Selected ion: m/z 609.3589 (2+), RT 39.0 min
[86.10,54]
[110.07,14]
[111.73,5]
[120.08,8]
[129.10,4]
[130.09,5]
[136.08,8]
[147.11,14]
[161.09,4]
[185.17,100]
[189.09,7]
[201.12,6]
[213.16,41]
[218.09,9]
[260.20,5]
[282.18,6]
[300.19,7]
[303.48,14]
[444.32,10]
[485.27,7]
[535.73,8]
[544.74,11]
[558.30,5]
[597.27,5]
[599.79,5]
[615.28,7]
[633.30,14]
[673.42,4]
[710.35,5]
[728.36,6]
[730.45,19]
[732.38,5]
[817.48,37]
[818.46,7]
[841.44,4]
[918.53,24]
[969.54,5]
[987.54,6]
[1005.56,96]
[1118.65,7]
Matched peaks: 86.10 L/I immonium, 129.10 y1-H2O, 130.09 y1-NH3, 147.11 y1, 161.09 int(ST-CO), 185.17 a2, 189.09 int(ST), 201.12 int(LS), 213.16 b2, 260.20 y2, 282.18 b3-H2O, 300.19 b3, 444.32 y4, 673.42 y6, 730.45 y7, 817.48 y8, 918.53 y9, 987.54 y10-H2O, 1005.56 y10, 1118.65 y11
Assignment: VLSTSGTQALIK (0.99)
Mods: none | Elemental formula: C53H96N14O18 | Theoretical neutral mass: 1216.7027 Da | Mass error: +0.4 ppm | Share of listed intensity explained: 75% | Taxon: Drosophila melanogaster | Order taken from the database: T7-Q8, A9-L10

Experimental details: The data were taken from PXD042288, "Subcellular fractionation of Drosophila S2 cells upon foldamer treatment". Species sampled: Drosophila melanogaster. Sample details: material: cultured cells; medium: Schneider's Drosophila medium; time: 48 h. Protein digestion was performed with trypsin. Precursors were fragmented using HCD; instrument: Q Exactive HF.